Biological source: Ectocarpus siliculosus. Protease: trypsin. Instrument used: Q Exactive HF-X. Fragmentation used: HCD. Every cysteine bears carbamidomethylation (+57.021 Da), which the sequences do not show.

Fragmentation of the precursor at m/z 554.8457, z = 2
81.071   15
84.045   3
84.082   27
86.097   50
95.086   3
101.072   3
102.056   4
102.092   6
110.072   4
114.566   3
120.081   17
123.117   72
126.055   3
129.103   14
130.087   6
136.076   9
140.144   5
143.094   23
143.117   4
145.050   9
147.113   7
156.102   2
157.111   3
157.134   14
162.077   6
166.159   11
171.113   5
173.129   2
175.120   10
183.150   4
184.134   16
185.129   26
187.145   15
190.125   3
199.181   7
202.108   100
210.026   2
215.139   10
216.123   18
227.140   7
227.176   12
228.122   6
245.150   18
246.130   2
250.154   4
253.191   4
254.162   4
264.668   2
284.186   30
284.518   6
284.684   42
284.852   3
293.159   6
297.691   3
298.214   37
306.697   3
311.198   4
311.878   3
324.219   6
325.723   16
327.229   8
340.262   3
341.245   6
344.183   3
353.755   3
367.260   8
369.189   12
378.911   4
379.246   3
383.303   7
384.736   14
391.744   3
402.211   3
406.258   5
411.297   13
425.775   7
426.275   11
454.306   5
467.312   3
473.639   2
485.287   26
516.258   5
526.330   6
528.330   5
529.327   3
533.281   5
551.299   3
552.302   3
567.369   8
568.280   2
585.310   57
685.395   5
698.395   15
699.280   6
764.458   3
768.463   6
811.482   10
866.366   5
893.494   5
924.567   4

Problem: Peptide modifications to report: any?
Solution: The answer is no.

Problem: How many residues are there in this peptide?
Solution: Length: 10 residues.

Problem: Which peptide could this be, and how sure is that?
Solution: LALLIPQGQR
Conf.: 0.99

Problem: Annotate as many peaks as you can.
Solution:
y1 +R	175.120
y5	585.310
y5^2+	293.159
y6 +I	698.395
y7 +L	811.482
y8 +L	924.567
b2 +LA	185.129
b3 +L	298.214
b4 +L	411.297
y5-NH3	568.280
a2	157.134
a4	383.303
int. LLI	340.262
imm(Q-NH3)	84.045
imm(L/I)	86.097
imm(Q)	101.072